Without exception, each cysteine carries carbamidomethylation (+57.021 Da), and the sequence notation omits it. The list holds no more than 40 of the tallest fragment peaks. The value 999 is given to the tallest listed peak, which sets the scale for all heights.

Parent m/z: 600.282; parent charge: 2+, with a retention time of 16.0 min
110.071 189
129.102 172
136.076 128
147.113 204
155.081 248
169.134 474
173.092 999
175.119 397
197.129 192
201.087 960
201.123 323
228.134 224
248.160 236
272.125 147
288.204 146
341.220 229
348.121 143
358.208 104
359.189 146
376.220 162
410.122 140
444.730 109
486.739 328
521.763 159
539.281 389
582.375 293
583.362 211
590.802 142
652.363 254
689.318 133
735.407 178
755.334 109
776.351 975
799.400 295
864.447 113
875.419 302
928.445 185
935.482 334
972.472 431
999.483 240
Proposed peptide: AEAEM(+15.99)LYQTK, 99%
Modifications: oxidation on M5
Monoisotopic mass: 1198.5540 Da
Matched intensity: 48%
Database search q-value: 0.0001
Protein: Keratin, type II cytoskeletal 78 (KRT78, A6QNX5)
Protein positions: 292-301
Species: Bos taurus
Observed mass: 1198.549 Da
Order not shown by the fragments: A1-E2
Peak labels:
110.071 189 unknown
129.102 172 y1-H2O+
136.076 128 immonium Y
147.113 204 y1+
155.081 248 unknown
169.134 474 unknown
173.092 999 a2+
175.119 397 unknown
197.129 192 unknown
201.087 960 b2+
201.123 323 unknown
228.134 224 unknown
248.160 236 y2+
272.125 147 b3+
288.204 146 unknown
341.220 229 unknown
348.121 143 AEM(+15.99) internal
358.208 104 y3-H2O+
359.189 146 y3-NH3+
376.220 162 y3+
410.122 140 unknown
444.730 109 unknown
486.739 328 unknown
521.763 159 unknown
539.281 389 y4+
582.375 293 unknown
583.362 211 unknown
590.802 142 unknown
652.363 254 y5+
689.318 133 unknown
735.407 178 y6-CH4SO+
755.334 109 unknown
776.351 975 unknown
799.400 295 y6+
864.447 113 y7-CH4SO+
875.419 302 unknown
928.445 185 y7+
935.482 334 y8-CH4SO+
972.472 431 unknown
999.483 240 y8+

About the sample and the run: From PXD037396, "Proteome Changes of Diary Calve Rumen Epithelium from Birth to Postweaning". Derived from Bos taurus. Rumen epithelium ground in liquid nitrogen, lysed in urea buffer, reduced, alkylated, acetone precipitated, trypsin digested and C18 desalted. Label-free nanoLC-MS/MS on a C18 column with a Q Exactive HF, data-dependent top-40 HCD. Sample details: strain: Holstein; material: rumen epithelium. Digestion: trypsin. The peptide ions were fragmented by HCD; the mass spectrometer was Q Exactive HF.